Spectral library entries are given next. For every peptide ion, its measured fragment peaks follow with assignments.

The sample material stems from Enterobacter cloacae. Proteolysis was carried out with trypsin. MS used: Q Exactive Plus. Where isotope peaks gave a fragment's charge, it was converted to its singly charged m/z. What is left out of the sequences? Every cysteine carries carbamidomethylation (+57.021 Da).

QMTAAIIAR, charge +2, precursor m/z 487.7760
  pk 70.0660 168
  pk 70.6221 37
  pk 72.0816 620
  pk 74.0609 145 <Imm-T>
  pk 84.0451 131 <Imm-Q-NH3>
  pk 84.0816 176
  pk 86.0972 999 <Imm-L/I>
  pk 87.0559 57
  pk 101.0716 107 <a1>
  pk 102.0554 77
  pk 104.0535 36 <Imm-M>
  pk 110.0719 223
  pk 112.0873 29 <Imm-R-NH3>
  pk 120.0813 266
  pk 127.0872 47
  pk 129.0663 27
  pk 129.1028 215
  pk 130.0870 52
  pk 136.0760 145
  pk 143.1181 66
  pk 145.0976 52
  pk 147.1132 71
  pk 157.1337 51
  pk 158.0928 41 <y1-NH3>
  pk 167.0821 71
  pk 171.1495 33
  pk 173.0926 37
  pk 173.1292 47
  pk 175.1193 249 <y1>
  pk 183.1131 27
  pk 184.1080 67
  pk 185.1291 33
  pk 186.1247 37
  pk 187.1445 123
  pk 191.1185 44
  pk 193.0980 40
  pk 201.1234 56
  pk 214.1018 63
  pk 215.1399 38
  pk 223.1557 36
  pk 228.1355 35
  pk 242.0956 51 <b2-H2O>
  pk 246.1567 31 <y2>
  pk 247.1084 31
  pk 258.1449 35
  pk 344.1288 40 <b3-NH3>
  pk 359.2413 79 <y3>
  pk 369.1599 31
  pk 397.1542 31
  pk 415.1634 35 <b4-NH3>
  pk 418.9963 30
  pk 472.3258 98 <y4>
  pk 477.7094 46
  pk 484.2315 27
  pk 484.2917 31
  pk 543.3610 140 <y5>
  pk 551.2433 27
  pk 553.2842 42
  pk 563.2815 76
  pk 614.3993 111 <y6>
  pk 715.4469 229 <y7>
  pk 868.3931 57
  pk 938.5271 55
  pk 956.5367 203
Match confidence: 0.99

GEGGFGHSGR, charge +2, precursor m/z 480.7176
  pk 70.0661 68
  pk 72.0816 38
  pk 74.0610 330
  pk 84.0452 66 <Imm-E-H2O>
  pk 84.0815 121
  pk 86.0973 173
  pk 97.6881 41
  pk 101.0713 111
  pk 102.0555 32 <Imm-E>
  pk 110.0718 96 <Imm-H>
  pk 112.0873 36 <Imm-R-NH3>
  pk 115.0867 27
  pk 120.0814 145 <Imm-F>
  pk 129.1024 124
  pk 133.0433 387
  pk 141.0661 178
  pk 145.0976 677
  pk 153.0659 41
  pk 158.0925 42 <y1-NH3>
  pk 159.0769 285 <a2>
  pk 173.0924 278
  pk 175.1192 323 <y1>
  pk 185.0931 25
  pk 187.0717 235 <b2>
  pk 199.0719 25
  pk 212.1050 33
  pk 226.1194 29
  pk 228.6201 26
  pk 230.1136 27
  pk 232.0750 87
  pk 232.1411 59 <y2>
  pk 242.1150 26
  pk 244.0936 60 <b3>
  pk 257.1319 58 <y5 2+>
  pk 261.9732 27
  pk 270.9993 74
  pk 288.2035 73
  pk 289.1216 33
  pk 314.6758 62
  pk 319.1737 170 <y3>
  pk 330.6651 57 <y6 2+>
  pk 344.6772 44
  pk 344.9372 47
  pk 359.2415 207
  pk 385.6843 67
  pk 404.2100 45
  pk 430.2132 58
  pk 438.9260 58
  pk 443.2019 104 <y9-H2O 2+>
  pk 452.2058 31 <y9 2+>
  pk 456.2347 162 <y4>
  pk 474.2653 150
  pk 496.2900 137
  pk 513.2561 420 <y5>
  pk 557.3065 50
  pk 628.3456 356
  pk 660.3200 99 <y6>
  pk 717.3408 81 <y7>
  pk 744.3788 26
  pk 771.3480 154
  pk 774.3645 944 <y8>
  pk 788.3749 999
  pk 822.4620 30
  pk 859.4153 45
Match confidence: 0.99

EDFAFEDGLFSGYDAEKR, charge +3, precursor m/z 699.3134
  pk 159.0920 107
  pk 175.1194 228 <y1>
  pk 191.1184 127 <internal-FA-CO>
  pk 199.0716 99
  pk 217.0817 70 <a2>
  pk 219.1133 96 <internal-FA>
  pk 227.0668 134 <b2-H2O>
  pk 233.1290 105
  pk 245.0772 278 <b2>
  pk 249.1238 75 <internal-FE-CO>
  pk 261.1240 90
  pk 277.1189 107 <internal-FE>
  pk 286.1396 85 <internal-DGL>
  pk 302.0990 71 <internal-EDG>
  pk 303.2146 139 <y2>
  pk 346.1407 109
  pk 374.1367 315 <b3-H2O>
  pk 375.1989 104
  pk 387.1898 73
  pk 392.1452 166 <b3>
  pk 445.1730 160 <b4-H2O>
  pk 446.2733 85
  pk 490.2254 149
  pk 503.2944 137 <y4>
  pk 534.2572 95
  pk 582.2711 94
  pk 608.8056 81
  pk 609.3386 100
  pk 618.3233 92 <y5>
  pk 619.2623 236
  pk 627.3903 75
  pk 635.3668 78
  pk 679.3254 167 <y12 2+>
  pk 706.3912 999
  pk 720.3168 299
  pk 781.3848 136 <y6>
  pk 791.3556 156
  pk 829.4505 76
  pk 830.3543 100
  pk 830.3647 72
  pk 833.4154 71
  pk 837.4294 74
  pk 838.4089 445 <y7>
  pk 848.3766 691
  pk 897.4113 98
  pk 925.4404 889 <y8>
  pk 935.4067 111
  pk 938.3839 133
  pk 956.4867 117
  pk 1019.4930 136
  pk 1022.5067 89
  pk 1033.5375 686
  pk 1072.5085 911 <y9>
  pk 1075.5505 73
  pk 1088.5374 98
  pk 1185.5809 214
  pk 1188.6107 75
  pk 1242.6172 385 <y11>
  pk 1260.6364 160
  pk 1357.6454 159 <y12>
  pk 1468.6758 142 <y13-H2O>
  pk 1486.6841 237 <y13>
  pk 1633.7537 355 <y14>
  pk 1704.7916 168 <y15>
Match confidence: 0.99

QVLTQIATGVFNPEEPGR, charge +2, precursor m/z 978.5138
  pk 136.0754 31
  pk 159.0919 36
  pk 175.1193 59 <y1>
  pk 182.1283 34
  pk 183.1129 63
  pk 197.1283 23
  pk 200.1399 173 <a2>
  pk 210.1240 47 <b2-H2O>
  pk 216.0982 23
  pk 228.1348 192 <b2>
  pk 230.1140 77 <internal-TQ>
  pk 233.1280 25
  pk 242.1505 25 <internal-QI>
  pk 298.1784 22
  pk 312.1685 23 <y3-NH3>
  pk 323.2091 32 <b3-H2O>
  pk 324.1911 55 <b3-NH3>
  pk 325.1873 79 <internal-LTQ-H2O>
  pk 329.1938 401 <y3>
  pk 341.2190 139 <b3>
  pk 343.1974 77 <internal-LTQ>
  pk 367.1979 24
  pk 406.2480 23
  pk 407.2292 87
  pk 424.2560 58 <b4-H2O>
  pk 425.2413 93 <b4-NH3>
  pk 442.2697 55 <b4>
  pk 454.1528 32
  pk 458.2378 103 <y4>
  pk 514.2542 39
  pk 535.2885 80
  pk 540.2822 37
  pk 552.3153 76 <b5-H2O>
  pk 553.2210 68
  pk 553.3055 100
  pk 570.3251 85 <b5>
  pk 606.2448 34
  pk 665.4009 53 <b6-H2O>
  pk 666.3891 112 <b6-NH3>
  pk 683.4129 30 <b6>
  pk 684.3317 359 <y6>
  pk 737.4248 37 <b7-NH3>
  pk 798.3748 194 <y7>
  pk 945.4433 330 <y8>
  pk 969.5172 110 <precursor-H2O 2+>
  pk 1044.5092 125 <y9>
  pk 1101.5344 460 <y10>
  pk 1202.5826 531 <y11>
  pk 1241.7264 155
  pk 1255.6237 44
  pk 1256.6104 26
  pk 1267.7021 84
  pk 1273.6200 999 <y12>
  pk 1284.7307 251
  pk 1354.8168 34
  pk 1356.1022 48
  pk 1386.7021 417 <y13>
  pk 1398.8127 23
  pk 1497.7426 28 <y14-NH3>
  pk 1514.7673 170 <y14>
  pk 1516.7606 22
  pk 1615.8148 149 <y15>
  pk 1616.7996 162
  pk 1728.8934 191 <y16>
Match confidence: 0.99